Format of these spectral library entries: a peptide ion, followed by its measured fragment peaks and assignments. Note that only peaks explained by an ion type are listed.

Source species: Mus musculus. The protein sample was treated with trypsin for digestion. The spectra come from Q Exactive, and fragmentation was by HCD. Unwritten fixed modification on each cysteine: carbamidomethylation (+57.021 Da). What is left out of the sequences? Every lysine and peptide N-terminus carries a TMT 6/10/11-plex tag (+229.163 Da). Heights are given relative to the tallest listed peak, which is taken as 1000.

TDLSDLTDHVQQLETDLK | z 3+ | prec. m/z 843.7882
110.072;1000 imm(H)
201.124;28 internal-LS
209.140;72 internal-HV-CO
225.098;118 internal-DH-CO
228.134;35 internal-VQ
230.170;346 whole tag
237.135;66 internal-HV
253.093;68 internal-DH
257.125;28 internal-QQ
331.218;41 b1
336.130;30 internal-TDH-H2O
354.141;26 internal-TDH
376.276;362 y1
446.245;314 b2
467.225;33 internal-LTDH
489.360;654 y2
559.330;92 b3
604.387;118 y3
605.302;67 b9-H2O++
614.307;400 b9++
646.362;80 b4
663.841;83 b10++
705.435;187 y4
727.870;81 b11++
728.372;81 b11++ M+1
743.377;27 b5-H2O
761.388;492 b5
791.899;41 b12++
792.401;55 b12++ M+1
816.466;67 y5-H2O
834.478;171 y5
874.473;121 b6
947.562;137 y6
957.509;37 b7-H2O
975.521;85 b7
1057.610;30 y7-H2O
1058.599;64 y7-NH3
1072.539;47 b8-H2O
1075.624;36 y7
1090.548;524 b8
1185.667;28 y8-H2O
1186.658;73 y8-NH3
1203.679;42 y8
1227.604;34 b9
1302.741;25 y9
Chance of being right: 0.99